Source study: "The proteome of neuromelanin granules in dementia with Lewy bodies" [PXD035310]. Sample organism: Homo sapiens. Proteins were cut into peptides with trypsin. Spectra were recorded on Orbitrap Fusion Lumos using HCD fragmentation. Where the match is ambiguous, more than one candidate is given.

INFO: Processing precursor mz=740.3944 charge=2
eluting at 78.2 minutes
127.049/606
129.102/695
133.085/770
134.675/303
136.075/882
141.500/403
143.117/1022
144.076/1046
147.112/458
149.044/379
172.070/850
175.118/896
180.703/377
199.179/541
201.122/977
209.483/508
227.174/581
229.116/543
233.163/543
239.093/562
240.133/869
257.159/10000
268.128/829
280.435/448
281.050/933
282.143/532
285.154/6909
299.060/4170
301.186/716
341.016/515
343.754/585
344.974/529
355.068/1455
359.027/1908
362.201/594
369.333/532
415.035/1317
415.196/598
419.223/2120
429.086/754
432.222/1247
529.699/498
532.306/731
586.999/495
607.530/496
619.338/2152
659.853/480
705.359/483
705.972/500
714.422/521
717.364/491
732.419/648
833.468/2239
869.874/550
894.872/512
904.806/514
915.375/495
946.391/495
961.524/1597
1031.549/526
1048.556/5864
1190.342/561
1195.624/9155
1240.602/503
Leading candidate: [Carbamidomethyl]-NLFSQTLSLGSQK 0.75
Peak annotations: 257.159 -> a2, 1195.624 -> y11, 285.154 -> b2, 1048.556 -> y10, 833.468 -> y8, 619.338 -> y6, 419.223 -> y4, 961.524 -> y9, 432.222 -> b3, 144.076 -> a1, 201.122 -> int(LS), 172.070 -> b1, 268.128 -> b2-NH3, 532.306 -> y5, 129.102 -> y1-H2O, 732.419 -> y7, 415.196 -> b3-NH3, 362.201 -> y3, 147.112 -> y1